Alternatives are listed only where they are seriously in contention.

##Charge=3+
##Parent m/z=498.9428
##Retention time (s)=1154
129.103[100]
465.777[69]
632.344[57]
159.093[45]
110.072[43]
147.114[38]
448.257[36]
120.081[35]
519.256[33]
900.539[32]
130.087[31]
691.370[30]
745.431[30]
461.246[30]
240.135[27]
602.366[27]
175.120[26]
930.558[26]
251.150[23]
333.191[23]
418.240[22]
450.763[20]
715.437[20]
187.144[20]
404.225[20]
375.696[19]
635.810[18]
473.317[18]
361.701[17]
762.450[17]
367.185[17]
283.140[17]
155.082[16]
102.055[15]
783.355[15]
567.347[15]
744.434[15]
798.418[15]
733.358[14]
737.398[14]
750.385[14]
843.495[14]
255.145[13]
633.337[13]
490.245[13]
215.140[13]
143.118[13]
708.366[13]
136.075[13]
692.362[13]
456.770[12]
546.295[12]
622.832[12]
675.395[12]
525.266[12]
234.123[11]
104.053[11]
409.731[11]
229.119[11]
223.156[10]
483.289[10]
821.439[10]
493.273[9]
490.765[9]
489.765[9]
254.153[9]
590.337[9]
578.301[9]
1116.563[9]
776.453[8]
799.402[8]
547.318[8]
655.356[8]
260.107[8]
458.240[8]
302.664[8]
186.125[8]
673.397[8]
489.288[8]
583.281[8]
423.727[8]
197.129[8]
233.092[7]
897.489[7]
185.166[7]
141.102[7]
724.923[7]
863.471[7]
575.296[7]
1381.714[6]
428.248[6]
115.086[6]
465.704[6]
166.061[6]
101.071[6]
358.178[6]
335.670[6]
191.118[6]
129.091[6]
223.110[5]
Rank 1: LHKNQEILDAWK - almost certain
Elemental formula: C68H107N19O19 | Monoisotopic mass: 1493.7991 Da | Backbone bonds with an ion: 9 of 11 | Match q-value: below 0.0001 | Species: Acididesulfobacillus acetoxydans | Neutral mass: 1493.807 Da | Stretches of unproven order: N4-E6
Explained peaks: y(1)-H2O (129.103); y(5) (632.344); imm W (159.093); imm H (110.072); y(1) (147.114); y(4) (519.256); y(1)-NH3 (130.087); y(11) 2+ (691.370); y(6) (745.431); y(11) 3+ (461.246); b(2) (251.150); y(2) (333.191); y(3) (404.225); b(6) 2+ (375.696); b(6)-NH3 2+ (367.185); imm E (102.055); b(6)-NH3 (733.358); b(6) (750.385); b(9) 2+ (546.295); y(10) 2+ (622.832); a(2) (223.156); p-NH3 3+ (493.273); y(9) (1116.563); b(5)-NH3 2+ (302.664); b(7)-NH3 2+ (423.727); b(7) (863.471); y(11) (1381.714); imm Q (101.071)

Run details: Source species: Acididesulfobacillus acetoxydans. Sample details: strain: DSM 29876; material: cells; medium: anoxic basal medium with glycerol and yeast extract; time: mid-exponential phase; treatment: nitrate as electron acceptor (20 mM nitrate). The protease used was trypsin. Precursors were fragmented using HCD; instrument: Orbitrap Exploris 480.